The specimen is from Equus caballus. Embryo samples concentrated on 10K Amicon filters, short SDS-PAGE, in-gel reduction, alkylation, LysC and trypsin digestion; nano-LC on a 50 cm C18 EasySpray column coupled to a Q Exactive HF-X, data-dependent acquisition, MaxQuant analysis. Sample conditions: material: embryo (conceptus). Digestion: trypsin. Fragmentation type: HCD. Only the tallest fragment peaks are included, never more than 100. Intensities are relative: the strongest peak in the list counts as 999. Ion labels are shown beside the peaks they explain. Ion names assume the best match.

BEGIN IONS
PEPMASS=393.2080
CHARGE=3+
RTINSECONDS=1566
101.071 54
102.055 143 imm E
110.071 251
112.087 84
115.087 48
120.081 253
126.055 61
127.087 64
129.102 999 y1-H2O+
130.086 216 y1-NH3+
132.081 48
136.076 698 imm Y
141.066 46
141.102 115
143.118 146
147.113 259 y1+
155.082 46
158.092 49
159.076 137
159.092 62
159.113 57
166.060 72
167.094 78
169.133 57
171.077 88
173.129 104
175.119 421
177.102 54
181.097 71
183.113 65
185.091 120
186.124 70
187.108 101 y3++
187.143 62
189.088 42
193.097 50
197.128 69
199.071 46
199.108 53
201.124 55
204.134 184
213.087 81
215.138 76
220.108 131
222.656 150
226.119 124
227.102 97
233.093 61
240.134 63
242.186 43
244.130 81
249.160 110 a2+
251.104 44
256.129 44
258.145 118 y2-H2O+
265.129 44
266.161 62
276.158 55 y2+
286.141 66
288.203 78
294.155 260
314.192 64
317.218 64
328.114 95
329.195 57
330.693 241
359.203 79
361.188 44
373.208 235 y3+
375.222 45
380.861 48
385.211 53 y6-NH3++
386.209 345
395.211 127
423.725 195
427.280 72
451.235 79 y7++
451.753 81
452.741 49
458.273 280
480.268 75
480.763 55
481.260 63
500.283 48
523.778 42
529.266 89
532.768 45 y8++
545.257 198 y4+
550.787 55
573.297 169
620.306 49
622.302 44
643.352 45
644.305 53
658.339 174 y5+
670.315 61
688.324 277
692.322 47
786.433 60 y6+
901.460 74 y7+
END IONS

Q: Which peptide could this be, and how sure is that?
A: LYDKID[Carbamidomethyl]PEK
Match confidence: 90%

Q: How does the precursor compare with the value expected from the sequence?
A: m/z (calc) = 393.2082; error = -0.4 ppm.

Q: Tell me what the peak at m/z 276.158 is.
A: The signal at m/z 276.158 corresponds to y2+, namely the last 2 residues (EK), charge 1+.